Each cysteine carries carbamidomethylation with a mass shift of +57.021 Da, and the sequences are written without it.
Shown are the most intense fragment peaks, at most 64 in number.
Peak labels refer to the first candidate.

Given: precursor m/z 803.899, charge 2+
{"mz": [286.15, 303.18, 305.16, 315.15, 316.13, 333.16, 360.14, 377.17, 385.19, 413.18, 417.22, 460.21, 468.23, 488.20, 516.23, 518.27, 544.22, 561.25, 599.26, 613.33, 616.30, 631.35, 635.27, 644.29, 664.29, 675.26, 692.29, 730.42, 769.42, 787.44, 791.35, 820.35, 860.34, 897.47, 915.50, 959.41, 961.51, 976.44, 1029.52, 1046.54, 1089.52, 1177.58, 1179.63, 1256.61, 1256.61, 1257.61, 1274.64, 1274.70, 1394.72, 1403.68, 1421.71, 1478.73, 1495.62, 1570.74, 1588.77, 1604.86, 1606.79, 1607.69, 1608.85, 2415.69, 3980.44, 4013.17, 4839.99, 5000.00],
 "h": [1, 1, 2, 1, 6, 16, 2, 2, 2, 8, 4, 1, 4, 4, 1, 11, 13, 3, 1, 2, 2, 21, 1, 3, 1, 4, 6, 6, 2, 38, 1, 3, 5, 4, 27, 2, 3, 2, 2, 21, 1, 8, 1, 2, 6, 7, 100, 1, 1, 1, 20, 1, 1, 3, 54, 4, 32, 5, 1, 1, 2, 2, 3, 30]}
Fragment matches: y2+ +QR = 303.18, y3+ +N = 417.22, y4+ +T = 518.27, y5+ +L = 631.35, y6+ +V = 730.42, y7+ +G = 787.44, y8+ +Q = 915.50, y9+ +M = 1046.54, y10+ +M = 1177.58, y11+ +P = 1274.64, y12+ +F = 1421.71, y13+ +G = 1478.73, b3+ +QGF = 333.16, b5+ +PM = 561.25, b6+ +M = 692.29, b7+ +Q = 820.35, b9+ +GV = 976.44, b10+ +L = 1089.52, y2-NH3+ = 286.15, y9-NH3+ = 1029.52, y11-NH3+ = 1257.61, b3-H2O+ = 315.15, b3-NH3+ = 316.13, b4-NH3+ = 413.18, b5-NH3+ = 544.22, b6-NH3+ = 675.26, b8-NH3+ = 860.34, b9-NH3+ = 959.41, a3+ = 305.16, a6+ = 664.29, precursor+ = 1606.79, internal PMM = 360.14, internal PMMQ = 488.20, internal PMMQGV = 644.29
Top hit: QGFPMMQGVLTNQR
How sure: 0.99
Modified residues: none | Elemental formula: C68H111N21O20S2 | Matched intensity: 72% | Bond coverage: 12 of 13 | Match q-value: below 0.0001 | Neutral mass: 1605.783 Da | Order not shown by the fragments: Q13-R14

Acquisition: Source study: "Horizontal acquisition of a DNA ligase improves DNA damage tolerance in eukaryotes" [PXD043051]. Organism: Adineta vaga. Soluble protein extraction by Dounce lysis, dialysis, FASP tryptic digestion, nanoUHPLC (C18 25 cm) on timsTOF Pro (Bruker) nanoLC-MS/MS. Sample conditions: material: whole animal soluble protein extract. The digestion used trypsin. For these measurements the instrument was timsTOF Pro.